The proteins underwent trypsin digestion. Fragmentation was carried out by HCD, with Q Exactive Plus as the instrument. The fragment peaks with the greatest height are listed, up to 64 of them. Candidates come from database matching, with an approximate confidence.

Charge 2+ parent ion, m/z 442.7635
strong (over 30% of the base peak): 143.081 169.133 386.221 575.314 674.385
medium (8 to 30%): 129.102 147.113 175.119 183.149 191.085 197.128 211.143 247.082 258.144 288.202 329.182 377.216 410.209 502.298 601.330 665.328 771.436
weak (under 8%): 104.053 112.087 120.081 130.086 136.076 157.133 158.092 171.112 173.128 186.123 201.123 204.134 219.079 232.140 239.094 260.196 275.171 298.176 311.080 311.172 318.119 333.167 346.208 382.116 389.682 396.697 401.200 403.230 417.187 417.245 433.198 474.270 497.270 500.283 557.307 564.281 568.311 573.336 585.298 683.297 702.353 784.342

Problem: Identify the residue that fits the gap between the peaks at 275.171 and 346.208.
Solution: Between the peaks lies a gap of 71.037, matching alanine (A), for which the residue mass is 71.037.

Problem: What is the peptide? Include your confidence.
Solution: LPVTQAAGK
Probability: 99%

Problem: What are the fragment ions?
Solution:
y1-H2O+	129.10
y1-NH3+	130.09
internal AA	143.08
y1+	147.11
internal PV-CO	169.13
internal VT-CO	173.13
a2+	183.15
y2-H2O+	186.12
internal PV	197.13
internal VT	201.12
y2+	204.13
b2+	211.14
y3-NH3+	258.14
y3+	275.17
internal PVT	298.18
y4-NH3+	329.18
y4+	346.21
y8-H2O++	377.22
y8++	386.22
y5+	474.27
internal PVTQA	497.27
y6-H2O+	557.31
internal PVTQAA	568.31
y6+	575.31
y7+	674.39
y8+	771.44